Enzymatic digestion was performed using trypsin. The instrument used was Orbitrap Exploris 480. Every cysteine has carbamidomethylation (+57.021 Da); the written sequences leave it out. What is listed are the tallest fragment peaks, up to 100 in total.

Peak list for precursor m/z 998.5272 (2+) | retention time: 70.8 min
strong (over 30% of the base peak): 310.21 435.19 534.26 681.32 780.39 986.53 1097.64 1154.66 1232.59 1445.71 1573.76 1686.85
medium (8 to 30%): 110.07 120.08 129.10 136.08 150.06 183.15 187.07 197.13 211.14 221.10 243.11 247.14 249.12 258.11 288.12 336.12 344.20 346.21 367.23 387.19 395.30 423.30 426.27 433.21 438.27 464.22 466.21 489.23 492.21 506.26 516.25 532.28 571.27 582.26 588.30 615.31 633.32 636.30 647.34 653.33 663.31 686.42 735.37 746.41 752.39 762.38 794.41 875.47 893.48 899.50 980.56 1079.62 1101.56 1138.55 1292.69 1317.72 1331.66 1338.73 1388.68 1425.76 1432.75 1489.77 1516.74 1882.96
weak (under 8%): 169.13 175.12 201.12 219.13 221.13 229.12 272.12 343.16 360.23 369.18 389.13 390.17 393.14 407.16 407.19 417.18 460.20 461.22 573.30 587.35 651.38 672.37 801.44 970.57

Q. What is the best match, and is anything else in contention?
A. IPVIGAGGVMDGQDVAEVLR
Certainty: almost certain, 99%
Runners-up: n/a

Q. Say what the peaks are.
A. 175.12 = y1, 183.15 = a2, 211.14 = b2, 243.11 = int(GAGG), 310.21 = b3, 343.16 = int(QDV), 367.23 = int(PVIG), 395.30 = a4, 423.30 = b4, 438.27 = int(PVIGA), 587.35 = y5, 686.42 = y6, 801.44 = y7, 986.53 = y9, 1101.56 = y10, 1232.59 = y11, 1331.66 = y12, 1388.68 = y13, 1445.71 = y14, 1516.74 = y15, 1573.76 = y16, 1686.85 = y17, 1882.96 = y19

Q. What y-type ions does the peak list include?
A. y1, y5, y6, y7, y9, y10, y11, y12, y13, y14, y15, y16, y17 and y19.

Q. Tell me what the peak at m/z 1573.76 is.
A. m/z 1573.76: y16, the last 16 residues (GAGGVMDGQDVAEVLR), charge 1+.

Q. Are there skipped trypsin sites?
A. Zero.